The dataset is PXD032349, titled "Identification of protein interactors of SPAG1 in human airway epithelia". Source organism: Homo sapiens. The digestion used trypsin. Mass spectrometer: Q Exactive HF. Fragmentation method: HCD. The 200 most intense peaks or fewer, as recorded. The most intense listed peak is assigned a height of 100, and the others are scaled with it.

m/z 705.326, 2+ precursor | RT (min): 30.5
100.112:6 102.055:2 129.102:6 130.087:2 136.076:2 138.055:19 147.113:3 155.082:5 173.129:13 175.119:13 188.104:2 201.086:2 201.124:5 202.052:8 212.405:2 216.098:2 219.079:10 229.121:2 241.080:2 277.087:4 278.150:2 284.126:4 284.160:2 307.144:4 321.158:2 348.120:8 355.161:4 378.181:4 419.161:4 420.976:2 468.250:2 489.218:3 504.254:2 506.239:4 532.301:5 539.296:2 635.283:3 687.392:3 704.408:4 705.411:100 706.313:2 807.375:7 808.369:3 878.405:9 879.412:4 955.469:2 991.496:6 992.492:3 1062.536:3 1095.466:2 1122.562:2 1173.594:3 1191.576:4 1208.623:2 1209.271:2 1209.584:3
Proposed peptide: AM[Oxidation]EALATAEQAC[Carbamidomethyl]K
Certainty: confident, 99%
Other contenders: none found
Molecular formula: C56H96N16O22S2
Theoretical neutral mass: 1408.6327 Da
Intensity explained: 31%
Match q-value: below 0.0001
From protein: Ribosome-binding protein 1 (RRBP1, Q9P2E9)
Peak labels:
* 102.055 = immonium E
* 129.102 = y1-18
* 130.087 = y1-17
* 147.113 = y1
* 155.082 = b2-64
* 219.079 = b2
* 284.126 = b3-64
* 307.144 = y2
* 348.120 = b3
* 355.161 = b4-64
* 378.181 = y3
* 419.161 = b4
* 468.250 = b5-64
* 489.218 = y4-17
* 506.239 = y4
* 635.283 = y5
* 807.375 = y7
* 878.405 = y8
* 879.412 = y8 13C
* 991.496 = y9
* 992.492 = y9 13C
* 1062.536 = y10
* 1191.576 = y11